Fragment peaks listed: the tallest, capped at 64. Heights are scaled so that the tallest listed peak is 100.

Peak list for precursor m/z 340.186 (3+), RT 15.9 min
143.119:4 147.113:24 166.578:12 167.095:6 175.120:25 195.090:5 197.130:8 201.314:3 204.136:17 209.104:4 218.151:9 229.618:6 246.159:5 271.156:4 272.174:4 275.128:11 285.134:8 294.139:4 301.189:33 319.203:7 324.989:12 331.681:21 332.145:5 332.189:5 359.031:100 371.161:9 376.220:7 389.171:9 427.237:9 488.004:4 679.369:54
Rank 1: (cam)-HHGPTITAK
Conf.: medium, 65%
Not ruled out: HH(cam)GPTITAK (very low, 5%)
Observed mass: 1017.536 Da
Identified fragments for the leading candidate: y1 at 147.113; y2 at 218.151; y3 at 319.203; b1 at 195.090; b2 at 332.145; b2²⁺ at 166.578; b3 at 389.171; b5²⁺ at 294.139; y3-H2O at 301.189; b3-H2O at 371.161; b5-H2O²⁺ at 285.134; a1 at 167.095

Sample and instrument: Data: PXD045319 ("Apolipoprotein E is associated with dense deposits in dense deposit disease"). The sample was prepared from Homo sapiens. The sample: material: laser-microdissected glomeruli (FFPE kidney biopsy); clinical group: dense deposit disease. Protease: trypsin.